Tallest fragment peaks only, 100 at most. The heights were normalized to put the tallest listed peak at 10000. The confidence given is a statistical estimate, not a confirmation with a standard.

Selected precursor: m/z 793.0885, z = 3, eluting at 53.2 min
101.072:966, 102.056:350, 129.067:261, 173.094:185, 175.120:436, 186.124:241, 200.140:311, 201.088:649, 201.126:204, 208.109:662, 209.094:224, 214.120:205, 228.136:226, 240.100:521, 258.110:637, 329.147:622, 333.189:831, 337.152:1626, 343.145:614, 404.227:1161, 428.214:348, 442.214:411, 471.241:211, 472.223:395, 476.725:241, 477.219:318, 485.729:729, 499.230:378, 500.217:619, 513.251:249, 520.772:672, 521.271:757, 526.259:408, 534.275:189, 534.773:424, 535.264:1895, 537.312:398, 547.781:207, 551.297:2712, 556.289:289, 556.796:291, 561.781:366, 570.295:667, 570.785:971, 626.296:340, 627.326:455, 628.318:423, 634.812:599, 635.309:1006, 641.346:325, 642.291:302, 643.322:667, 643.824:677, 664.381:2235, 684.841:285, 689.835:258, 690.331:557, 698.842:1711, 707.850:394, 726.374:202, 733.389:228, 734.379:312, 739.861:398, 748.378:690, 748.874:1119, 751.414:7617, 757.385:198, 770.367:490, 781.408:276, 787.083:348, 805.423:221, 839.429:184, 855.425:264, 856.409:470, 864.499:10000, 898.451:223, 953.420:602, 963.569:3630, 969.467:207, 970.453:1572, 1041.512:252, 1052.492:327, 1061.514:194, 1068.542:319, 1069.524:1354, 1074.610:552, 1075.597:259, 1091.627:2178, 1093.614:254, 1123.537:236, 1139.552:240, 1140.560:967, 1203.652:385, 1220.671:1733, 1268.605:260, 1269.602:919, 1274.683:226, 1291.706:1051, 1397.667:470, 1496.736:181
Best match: QPQYKPMNVAEQVISLFAGTR (confidence 99%)
Mass error: +7.4 ppm; Matched intensity: 84%; Cleavages seen: 11 of 20; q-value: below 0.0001; From protein: ATP synthase subunit alpha (atpA, A0A4P6HP40); Precursor neutral mass: 2376.244 Da; Residues the ladder does not order: Q1-V9, G19-T20
Fragment matches: 101.072: a1+ | 102.056: imm(E) | 129.067: AG internal | 173.094: AE-CO internal | 175.120: y1+ | 186.124: NV-CO internal | 200.140: QV-CO internal | 201.088: AE internal | 201.126: IS internal | 208.109: b2-H2O+ | 209.094: b2-NH3+ | 214.120: NV internal | 228.136: QV internal | 240.100: EQ-H2O internal | 258.110: EQ internal | 329.147: AEQ internal | 333.189: y3+ | 337.152: b3-NH3+ | 343.145: PMN internal | 404.227: y4+ | 428.214: b7-H2O++ | 442.214: PMNV internal | 471.241: KPMN internal | 485.729: b8-NH3++ | 499.230: b4-H2O+ | 500.217: b4-NH3+ | 513.251: PMNVA internal | 534.275: y5-NH3+ | 534.773: b9-H2O++ | 535.264: b9-NH3++ | 537.312: y10-H2O++ | 551.297: y5+ | 570.295: b10-H2O++ | 570.785: b10-NH3++ | 627.326: b5-H2O+ | 628.318: b5-NH3+ | 634.812: b11-H2O++ | 635.309: b11-NH3++ | 642.291: PMNVAE internal | 664.381: y6+ | 698.842: b12-H2O++ | 707.850: b12++ | 748.378: b13-H2O++ | 748.874: b13-NH3++ | 751.414: y7+ | 757.385: b13++ | 787.083: parent-H2O+++ | 855.425: b7-H2O+ | 856.409: b7-NH3+ | 864.499: y8+ | 963.569: y9+ | 969.467: b8-H2O+ | 970.453: b8-NH3+ | 1068.542: b9-H2O+ | 1069.524: b9-NH3+ | 1074.610: y10-NH3+ | 1091.627: y10+ | 1140.560: b10-NH3+ | 1203.652: y11-NH3+ | 1220.671: y11+ | 1268.605: b11-H2O+ | 1269.602: b11-NH3+ | 1274.683: y12-NH3+ | 1291.706: y12+ | 1397.667: b12-NH3+ | 1496.736: b13-NH3+

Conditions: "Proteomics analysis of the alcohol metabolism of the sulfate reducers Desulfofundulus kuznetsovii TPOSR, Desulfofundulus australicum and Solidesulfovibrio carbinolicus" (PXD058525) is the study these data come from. Sample details: material: cells; genotype: wild type; treatment: electron donor: methanol; dose: 20 mM; medium: sulfate basal medium with cobalt and vitamin B12; time: mid-exponential phase. Protease used: trypsin. Acquisition details: instrument Orbitrap Exploris 480, fragmentation HCD.